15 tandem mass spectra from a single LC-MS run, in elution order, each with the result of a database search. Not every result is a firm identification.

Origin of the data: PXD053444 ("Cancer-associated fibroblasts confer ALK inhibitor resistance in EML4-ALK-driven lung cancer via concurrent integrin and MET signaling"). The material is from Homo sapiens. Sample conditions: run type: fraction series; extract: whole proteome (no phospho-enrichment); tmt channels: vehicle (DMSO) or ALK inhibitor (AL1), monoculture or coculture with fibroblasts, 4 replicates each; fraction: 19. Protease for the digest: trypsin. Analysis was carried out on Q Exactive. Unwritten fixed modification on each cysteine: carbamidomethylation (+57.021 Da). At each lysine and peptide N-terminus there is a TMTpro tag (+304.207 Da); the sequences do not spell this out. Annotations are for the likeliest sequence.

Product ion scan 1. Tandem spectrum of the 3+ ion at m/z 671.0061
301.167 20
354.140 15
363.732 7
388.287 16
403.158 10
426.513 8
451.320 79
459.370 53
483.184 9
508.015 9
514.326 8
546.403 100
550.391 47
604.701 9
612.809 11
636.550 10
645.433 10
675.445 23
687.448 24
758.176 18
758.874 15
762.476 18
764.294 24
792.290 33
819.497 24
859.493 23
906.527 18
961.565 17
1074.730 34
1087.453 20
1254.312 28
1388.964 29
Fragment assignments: -
Hits: no peptide assigned

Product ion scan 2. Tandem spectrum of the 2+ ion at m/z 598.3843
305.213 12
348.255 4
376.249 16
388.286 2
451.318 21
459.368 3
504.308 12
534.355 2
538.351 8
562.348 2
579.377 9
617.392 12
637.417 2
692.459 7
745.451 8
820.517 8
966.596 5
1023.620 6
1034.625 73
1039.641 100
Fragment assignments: -
Hits: no reliable match

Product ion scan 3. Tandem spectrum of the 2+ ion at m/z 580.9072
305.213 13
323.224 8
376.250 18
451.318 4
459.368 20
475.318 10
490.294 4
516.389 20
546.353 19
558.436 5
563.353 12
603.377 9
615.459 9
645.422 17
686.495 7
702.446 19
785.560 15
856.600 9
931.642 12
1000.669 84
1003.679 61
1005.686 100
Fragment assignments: -
Hits: unknown

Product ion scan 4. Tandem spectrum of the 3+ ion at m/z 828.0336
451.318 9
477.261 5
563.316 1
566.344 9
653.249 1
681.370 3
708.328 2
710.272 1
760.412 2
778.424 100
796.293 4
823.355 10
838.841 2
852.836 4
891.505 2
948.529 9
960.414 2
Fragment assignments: y1 +K = 451.318, y2 +D = 566.344, y3 +D = 681.370, y4 +P = 778.424, y5 +I = 891.505, y6 +G = 948.529, b2 +GD = 477.261, b4 +AC = 708.328, b5 +D = 823.355, b6 +H = 960.414, b9++ +DDD = 653.249, b10++ +N = 710.272, b12++ +DG = 796.293, b13++ +I = 852.836, y4-H2O = 760.412
Hits:
* GDACDHDDDNDGIPDDK - very high, 99%
Modifications: only the fixed ones
Precursor error: -2.3 ppm
Protein's organism: Homo sapiens

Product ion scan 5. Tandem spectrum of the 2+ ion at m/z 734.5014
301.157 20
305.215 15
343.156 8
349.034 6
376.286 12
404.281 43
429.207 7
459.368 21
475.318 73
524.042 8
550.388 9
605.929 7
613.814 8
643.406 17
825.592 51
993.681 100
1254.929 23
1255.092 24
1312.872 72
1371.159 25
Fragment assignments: -
Hits: no confident match

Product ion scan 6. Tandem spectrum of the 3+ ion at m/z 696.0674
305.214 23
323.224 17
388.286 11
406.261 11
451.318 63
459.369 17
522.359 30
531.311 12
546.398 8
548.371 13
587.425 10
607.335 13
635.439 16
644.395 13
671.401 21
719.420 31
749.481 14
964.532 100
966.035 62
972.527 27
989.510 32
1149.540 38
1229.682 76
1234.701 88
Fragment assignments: y1 +K = 451.318, y2 +A = 522.359, y3 +L = 635.439, y4 +N = 749.481, b1 +T = 406.261, b3 +SN = 607.335, intact tag = 305.214
Hits:
* TSNIRANFENLAK - very high, 98%
Modifications: only the fixed ones
Precursor error: -1.2 ppm
Protein's organism: Homo sapiens

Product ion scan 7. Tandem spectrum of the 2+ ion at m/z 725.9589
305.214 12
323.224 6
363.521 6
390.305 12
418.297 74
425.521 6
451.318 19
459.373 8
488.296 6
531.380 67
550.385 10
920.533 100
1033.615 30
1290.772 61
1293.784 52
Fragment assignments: y1 +K = 451.318, y2 +V = 550.385, y6 = 920.533, y7 +I = 1033.615, b1 +I = 418.297, b2 +I = 531.380, a1 = 390.305, intact tag = 305.214
Hits:
* IIPGSEVK - moderate, 70%

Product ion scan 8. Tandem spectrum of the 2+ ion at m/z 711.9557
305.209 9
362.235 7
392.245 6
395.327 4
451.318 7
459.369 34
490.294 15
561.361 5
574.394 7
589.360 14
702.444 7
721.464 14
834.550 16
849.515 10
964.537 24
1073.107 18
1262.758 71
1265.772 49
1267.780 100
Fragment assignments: y1 +K = 451.318, y3 +RN = 721.464, y4 +L = 834.550, b1 +G = 362.235, b3 +NL = 589.360, b4 +L = 702.444, a3 = 561.361
Hits:
* GNLLRNK - moderate, 75%

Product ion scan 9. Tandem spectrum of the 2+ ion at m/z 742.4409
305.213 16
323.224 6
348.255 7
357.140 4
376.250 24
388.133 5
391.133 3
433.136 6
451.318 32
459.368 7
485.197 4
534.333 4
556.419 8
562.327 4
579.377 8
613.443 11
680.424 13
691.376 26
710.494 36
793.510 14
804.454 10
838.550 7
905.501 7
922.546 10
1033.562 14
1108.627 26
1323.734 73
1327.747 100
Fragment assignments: y1 +K = 451.318, y2 +Q = 579.377, y3 +T = 680.424, y4 +L = 793.510, y5 +E = 922.546, y6 +W = 1108.627, b1 +A = 376.250, b2 +W = 562.327, b3 +E = 691.376, b4 +L = 804.454, b5 +T = 905.501, b6 +Q = 1033.562, a1 = 348.255, a2 = 534.333, intact tag = 305.213
Hits:
* AWELTQK - very high, 99%
Modifications: only the fixed ones
Precursor error: -1.3 ppm
Protein's organism: Homo sapiens

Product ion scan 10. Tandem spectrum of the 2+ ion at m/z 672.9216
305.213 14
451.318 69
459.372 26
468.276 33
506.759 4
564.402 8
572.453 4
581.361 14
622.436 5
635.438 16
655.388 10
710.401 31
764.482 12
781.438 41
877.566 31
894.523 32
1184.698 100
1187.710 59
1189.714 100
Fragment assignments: -
Hits: unassigned

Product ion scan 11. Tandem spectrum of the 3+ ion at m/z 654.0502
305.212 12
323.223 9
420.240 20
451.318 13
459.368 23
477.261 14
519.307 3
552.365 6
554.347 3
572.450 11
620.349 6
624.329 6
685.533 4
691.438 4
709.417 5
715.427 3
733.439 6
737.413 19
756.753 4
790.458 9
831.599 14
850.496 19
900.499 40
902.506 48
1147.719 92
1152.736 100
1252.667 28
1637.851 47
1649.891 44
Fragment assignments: y1 +K = 451.318, y2 +T = 552.365, b1 +D = 420.240, b2 +V = 519.307, b3 +T = 620.349, b4 +I = 733.439, b5 +G = 790.458, b9 = 1252.667, y3-NH3 = 691.438, b4-H2O = 715.427, intact tag = 305.212
Hits:
* DVTIGFSLDRTK - very high, 99%
Modifications: only the fixed ones
Precursor error: +0.1 ppm
Protein's organism: Homo sapiens

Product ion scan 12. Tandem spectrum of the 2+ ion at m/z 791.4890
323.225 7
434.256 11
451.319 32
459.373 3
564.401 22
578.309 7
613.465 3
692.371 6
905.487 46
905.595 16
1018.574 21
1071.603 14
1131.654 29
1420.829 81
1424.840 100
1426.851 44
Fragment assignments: y1 +K = 451.319, y2 +L = 564.401, y5 +LDI = 905.595, b1 +E = 434.256, b3 +GS = 578.309, b6 +VLD = 905.487, b7 +I = 1018.574, b8 +L = 1131.654
Hits:
* EGSVLDILK - high, 95%
Modifications: only the fixed ones
Precursor error: -0.0 ppm
Protein's organism: Homo sapiens

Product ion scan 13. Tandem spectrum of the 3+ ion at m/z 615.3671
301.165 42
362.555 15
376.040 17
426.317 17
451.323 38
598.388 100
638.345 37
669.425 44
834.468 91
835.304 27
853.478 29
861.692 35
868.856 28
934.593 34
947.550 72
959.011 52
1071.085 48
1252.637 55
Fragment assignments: y1 +K = 451.323, y2 +F = 598.388, y3 +A = 669.425, b3 +DFA = 638.345, b5 +PV = 834.468, b6 +I = 947.550
Hits:
* DFAPVIVEAFK - high, 90%
Modifications: only the fixed ones
Precursor error: +2.9 ppm
Protein's organism: Homo sapiens

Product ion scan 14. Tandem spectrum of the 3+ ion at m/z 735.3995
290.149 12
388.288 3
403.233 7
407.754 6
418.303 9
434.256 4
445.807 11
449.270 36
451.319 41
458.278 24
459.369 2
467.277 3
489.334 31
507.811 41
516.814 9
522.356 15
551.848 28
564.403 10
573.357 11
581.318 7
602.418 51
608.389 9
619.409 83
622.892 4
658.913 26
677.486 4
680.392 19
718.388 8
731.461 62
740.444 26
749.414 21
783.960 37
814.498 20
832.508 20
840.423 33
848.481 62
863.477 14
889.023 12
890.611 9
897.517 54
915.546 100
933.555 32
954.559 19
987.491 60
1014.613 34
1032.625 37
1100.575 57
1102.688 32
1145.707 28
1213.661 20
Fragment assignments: y1 +K = 451.319, y2 +A = 522.356, y3 +P = 619.409, y5 +ED = 863.477, b1 +E = 434.256, b3 +FV = 680.392, b4 +C = 840.423, b5 +F = 987.491, b6 +L = 1100.575, b7 +L = 1213.661
Hits:
* EFVCFLLQEDPAK - very high, 99%
Modifications: only the fixed ones
Precursor error: -3.5 ppm
Protein's organism: Homo sapiens

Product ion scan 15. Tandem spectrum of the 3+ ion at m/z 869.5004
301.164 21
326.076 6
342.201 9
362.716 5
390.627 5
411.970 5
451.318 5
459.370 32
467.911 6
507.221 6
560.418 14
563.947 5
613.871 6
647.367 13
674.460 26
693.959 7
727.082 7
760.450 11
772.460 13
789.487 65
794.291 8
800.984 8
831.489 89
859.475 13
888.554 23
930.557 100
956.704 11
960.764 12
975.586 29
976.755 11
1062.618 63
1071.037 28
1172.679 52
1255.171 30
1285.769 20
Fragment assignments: -
Hits: no confident match